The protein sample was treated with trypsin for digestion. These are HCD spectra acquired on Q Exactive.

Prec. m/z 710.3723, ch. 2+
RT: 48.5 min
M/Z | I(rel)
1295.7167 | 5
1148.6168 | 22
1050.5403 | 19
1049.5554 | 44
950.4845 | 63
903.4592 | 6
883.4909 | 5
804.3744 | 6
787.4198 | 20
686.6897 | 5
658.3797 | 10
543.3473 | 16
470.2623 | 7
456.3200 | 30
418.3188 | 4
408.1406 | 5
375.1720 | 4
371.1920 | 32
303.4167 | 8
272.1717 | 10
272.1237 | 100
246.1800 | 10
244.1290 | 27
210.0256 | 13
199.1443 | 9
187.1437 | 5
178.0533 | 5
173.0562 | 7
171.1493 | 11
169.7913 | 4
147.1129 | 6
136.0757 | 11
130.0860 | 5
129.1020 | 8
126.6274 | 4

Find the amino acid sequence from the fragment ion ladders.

Precursor record: m/z 710.3723 | charge 2+ | neutral mass 1418.730 Da.

Starting from water plus a proton (19.018), the y series reads from the C-terminus:
y1 147.1129: +128.0951 = K
y2 246.1800: +99.0671 = V
y4 456.3200: +210.1400 = a mass that would fit L/I + P
y5 543.3473: +87.0273 = S
y6 658.3797: +115.0324 = D
y7 787.4198: +129.0401 = E
y8 950.4845: +163.0647 = Y
y9 1049.5554: +99.0709 = V
y10 1148.6168: +99.0614 = V
How far from the last y ion to MH+? 271.12 = a mass that would fit D + R

Stepping through the b ions from the N-terminus, beginning from a proton (1.007):
b2 173.0562: +172.0489 = a mass that would fit D + G
b3 272.1237: +99.0675 = V
b4 371.1920: +99.0683 = V
b5 470.2623: +99.0703 = V

These steps get as far as <172.0489>VVVYEDS<210.1400>VK, leaving the gaps open.

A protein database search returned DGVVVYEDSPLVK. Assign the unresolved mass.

Gap 172.0489 -> DG (172.048)
Gap 210.1400 -> PL (210.137)
Total: 1418.729 Da calculated, 1418.730 Da from the precursor.

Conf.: very high
Peak assignments: 147.1129 -> y1; 246.1800 -> y2; 456.3200 -> y4; 543.3473 -> y5; 658.3797 -> y6; 787.4198 -> y7; 950.4845 -> y8; 1049.5554 -> y9; 1148.6168 -> y10; 173.0562 -> b2; 272.1237 -> b3; 371.1920 -> b4; 470.2623 -> b5; 129.1020 -> y1-H2O; 130.0860 -> y1-NH3; 244.1290 -> a3; 171.1493 -> int. VV-CO; 199.1443 -> int. VV; 408.1406 -> int. YED; 136.0757 -> imm(Y)